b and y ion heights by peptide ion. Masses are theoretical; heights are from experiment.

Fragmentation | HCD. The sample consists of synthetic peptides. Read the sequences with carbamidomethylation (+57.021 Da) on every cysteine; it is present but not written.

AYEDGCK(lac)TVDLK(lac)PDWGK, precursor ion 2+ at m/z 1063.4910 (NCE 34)
MZ=602.293|INT=100 y5;
MZ=390.214|INT=38 y3;
MZ=802.409|INT=13 y6;
MZ=235.108|INT=12 b2;
MZ=1030.520|INT=12 y8;
MZ=147.113|INT=12 y1;
MZ=204.134|INT=12 y2;
MZ=1230.636|INT=7 y10;
MZ=915.493|INT=6 y7;
MZ=1129.589|INT=5 y9;
MZ=505.241|INT=4 y4

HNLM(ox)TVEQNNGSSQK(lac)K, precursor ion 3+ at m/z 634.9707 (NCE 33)
MZ=706.373|INT=100 y6;
MZ=512.229|INT=68 b4;
MZ=613.276|INT=67 b5;
MZ=712.345|INT=65 b6;
MZ=347.229|INT=59 y2;
MZ=841.387|INT=57 b7;
MZ=820.416|INT=56 y7;
MZ=934.459|INT=51 y8;
MZ=649.352|INT=47 y5;
MZ=147.113|INT=46 y1;
MZ=562.320|INT=45 y4;
MZ=252.109|INT=43 b2;
MZ=365.193|INT=43 b3;
MZ=256.618|INT=35 b4^2+;
MZ=969.446|INT=22 b8;
MZ=596.284|INT=20 y10^2+;
MZ=307.142|INT=19 b5^2+;
MZ=475.287|INT=17 y3;
MZ=485.227|INT=14 b8^2+;
MZ=1191.560|INT=12 y10;
MZ=1062.517|INT=10 y9;
MZ=356.676|INT=8 b6^2+

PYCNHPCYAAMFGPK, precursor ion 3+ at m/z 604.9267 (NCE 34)
MZ=1141.517|INT=100 y10;
MZ=858.360|INT=49 y14^2+;
MZ=884.433|INT=42 y8;
MZ=1044.464|INT=42 y9;
MZ=301.187|INT=41 y3;
MZ=244.166|INT=36 y2;
MZ=448.255|INT=33 y4;
MZ=721.370|INT=30 y7;
MZ=571.262|INT=29 y10^2+;
MZ=672.256|INT=28 b5;
MZ=776.828|INT=25 y13^2+;
MZ=650.333|INT=22 y6;
MZ=421.154|INT=19 b3;
MZ=579.296|INT=16 y5;
MZ=147.113|INT=13 y1;
MZ=535.197|INT=13 b4;
MZ=261.123|INT=13 b2;
MZ=639.792|INT=11 y11^2+;
MZ=617.742|INT=9 b10^2+;
MZ=582.224|INT=8 b9^2+;
MZ=1234.477|INT=7 b10;
MZ=465.173|INT=6 b7^2+;
MZ=769.309|INT=5 b6;
MZ=1278.576|INT=5 y11;
MZ=696.813|INT=4 y12^2+;
MZ=1365.517|INT=4 b11;
MZ=522.736|INT=4 y9^2+;
MZ=546.705|INT=3 b8^2+;
MZ=336.632|INT=2 b5^2+;
MZ=1163.440|INT=2 b9;
MZ=1092.403|INT=2 b8;
MZ=1392.619|INT=2 y12;
MZ=929.339|INT=1 b7;
MZ=290.152|INT=1 y5^2+

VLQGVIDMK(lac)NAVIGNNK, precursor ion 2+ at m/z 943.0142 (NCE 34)
MZ=545.304|INT=100 y5;
MZ=432.220|INT=64 y4;
MZ=147.113|INT=59 y1;
MZ=1275.636|INT=52 y11;
MZ=1388.720|INT=44 y12;
MZ=398.240|INT=42 b4;
MZ=213.160|INT=42 b2;
MZ=829.453|INT=26 y8;
MZ=261.156|INT=24 y2;
MZ=644.373|INT=23 y6;
MZ=1029.569|INT=22 y9;
MZ=497.308|INT=22 b5;
MZ=1160.609|INT=21 y10;
MZ=715.410|INT=19 y7;
MZ=341.218|INT=16 b3;
MZ=869.961|INT=15 b16^2+

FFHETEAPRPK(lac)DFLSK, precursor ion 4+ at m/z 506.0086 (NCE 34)
MZ=580.327|INT=100 y9^2+;
MZ=147.113|INT=74 y1;
MZ=234.145|INT=62 y2;
MZ=576.297|INT=44 y14^3+;
MZ=615.846|INT=39 y10^2+;
MZ=795.412|INT=33 y13^2+;
MZ=432.203|INT=33 b3;
MZ=662.293|INT=19 b5;
MZ=494.297|INT=19 y4;
MZ=730.891|INT=15 y12^2+;
MZ=764.365|INT=15 b12^2+;
MZ=680.367|INT=14 y11^2+;
MZ=347.229|INT=14 y3;
MZ=791.336|INT=10 b6;
MZ=906.493|INT=9 y7;
MZ=625.320|INT=8 y15^3+;
MZ=561.246|INT=7 b4;
MZ=480.217|INT=7 b8^2+;
MZ=531.801|INT=5 y8^2+

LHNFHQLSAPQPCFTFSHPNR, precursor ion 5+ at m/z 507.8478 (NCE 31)
MZ=386.215|INT=100 y3;
MZ=631.790|INT=64 y10^2+;
MZ=524.770|INT=61 b9^2+;
MZ=389.193|INT=33 b6^2+;
MZ=503.249|INT=30 y8^2+;
MZ=421.529|INT=29 y10^3+;
MZ=610.306|INT=28 y5;
MZ=175.119|INT=28 y1;
MZ=1005.490|INT=24 y8;
MZ=757.374|INT=24 y6;
MZ=251.150|INT=24 b2;
MZ=489.251|INT=23 b8^2+;
MZ=858.422|INT=22 y7;
MZ=523.274|INT=19 y4;
MZ=583.264|INT=17 y9^2+;
MZ=637.325|INT=16 b11^2+;
MZ=1048.532|INT=15 b9;
MZ=445.735|INT=14 b7^2+;
MZ=429.714|INT=9 y7^2+;
MZ=1165.521|INT=9 y9;
MZ=777.379|INT=7 b6;
MZ=379.191|INT=7 y6^2+;
MZ=305.656|INT=7 y5^2+;
MZ=262.140|INT=6 y4^2+;
MZ=890.463|INT=6 b7;
MZ=977.495|INT=6 b8;
MZ=289.162|INT=4 y2;
MZ=253.130|INT=3 y6^3+;
MZ=649.320|INT=2 b5;
MZ=350.182|INT=1 b9^3+;
MZ=335.835|INT=1 y8^3+;
MZ=717.339|INT=1 b18^3+

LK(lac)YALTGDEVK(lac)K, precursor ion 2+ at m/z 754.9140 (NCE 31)
MZ=314.207|INT=100 b2;
MZ=1195.620|INT=74 y10;
MZ=848.436|INT=43 y7;
MZ=1032.557|INT=40 y9;
MZ=347.229|INT=35 y2;
MZ=747.388|INT=29 y6;
MZ=961.520|INT=29 y8;
MZ=477.271|INT=26 b3;
MZ=548.308|INT=17 b4;
MZ=446.297|INT=11 y3;
MZ=575.340|INT=11 y4;
MZ=147.113|INT=9 y1;
MZ=598.314|INT=7 y10^2+;
MZ=690.367|INT=5 y5;
MZ=1162.599|INT=2 b10;
MZ=1395.737|INT=2 y11;
MZ=661.392|INT=1 b5;
MZ=698.372|INT=1 y11^2+;
MZ=762.440|INT=1 b6;
MZ=481.264|INT=1 y8^2+;
MZ=1063.531|INT=1 b9;
MZ=1362.715|INT=1 b11;
MZ=424.722|INT=1 y7^2+;
MZ=934.488|INT=1 b8

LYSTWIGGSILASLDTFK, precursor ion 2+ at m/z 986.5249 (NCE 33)
MZ=1208.652|INT=100 y12;
MZ=1321.736|INT=43 y13;
MZ=710.372|INT=28 y6;
MZ=277.155|INT=26 b2;
MZ=781.409|INT=24 y7;
MZ=894.493|INT=20 y8;
MZ=1151.631|INT=18 y11;
MZ=510.256|INT=13 y4;
MZ=623.340|INT=13 y5;
MZ=1507.816|INT=12 y14;
MZ=395.229|INT=10 y3;
MZ=1007.577|INT=9 y9;
MZ=294.181|INT=8 y2;
MZ=1094.609|INT=8 y10;
MZ=364.187|INT=7 b3;
MZ=1695.895|INT=5 y16;
MZ=147.113|INT=5 y1;
MZ=1191.641|INT=4 b11;
MZ=1608.863|INT=4 y15;
MZ=651.314|INT=3 b5;
MZ=465.234|INT=2 b4;
MZ=764.398|INT=2 b6

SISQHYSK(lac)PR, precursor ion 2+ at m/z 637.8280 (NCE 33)
MZ=722.383|INT=100 y5;
MZ=859.442|INT=78 y6;
MZ=559.320|INT=62 y4;
MZ=1074.533|INT=53 y8;
MZ=430.225|INT=52 y6^2+;
MZ=537.770|INT=39 y8^2+;
MZ=201.123|INT=32 b2;
MZ=272.172|INT=23 y2;
MZ=987.501|INT=16 y7;
MZ=553.273|INT=12 b5;
MZ=472.288|INT=11 y3;
MZ=175.119|INT=10 y1;
MZ=288.155|INT=7 b3;
MZ=594.312|INT=6 y9^2+;
MZ=803.368|INT=6 b7;
MZ=716.336|INT=6 b6;
MZ=1003.484|INT=4 b8;
MZ=416.214|INT=3 b4;
MZ=494.254|INT=2 y7^2+

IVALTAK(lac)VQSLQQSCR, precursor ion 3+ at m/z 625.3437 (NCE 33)
MZ=175.119|INT=100 y1;
MZ=213.160|INT=44 b2;
MZ=284.197|INT=18 b3;
MZ=385.245|INT=14 b7^2+;
MZ=769.482|INT=8 b7

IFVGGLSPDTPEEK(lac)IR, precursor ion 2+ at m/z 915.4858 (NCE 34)
MZ=1156.584|INT=100 y9;
MZ=1243.616|INT=60 y10;
MZ=944.505|INT=45 y7;
MZ=1470.743|INT=34 y13;
MZ=261.160|INT=34 b2;
MZ=843.457|INT=31 y6;
MZ=175.119|INT=27 y1;
MZ=1413.722|INT=11 y12;
MZ=1569.812|INT=11 y14;
MZ=1356.701|INT=10 y11;
MZ=474.271|INT=9 b5;
MZ=1059.532|INT=8 y8;
MZ=617.362|INT=7 y4;
MZ=488.319|INT=6 y3;
MZ=288.203|INT=6 y2;
MZ=578.796|INT=5 y9^2+;
MZ=622.312|INT=3 y10^2+;
MZ=587.355|INT=2 b6;
MZ=417.250|INT=2 b4;
MZ=360.228|INT=2 b3;
MZ=1213.610|INT=1 b12;
MZ=746.404|INT=1 y5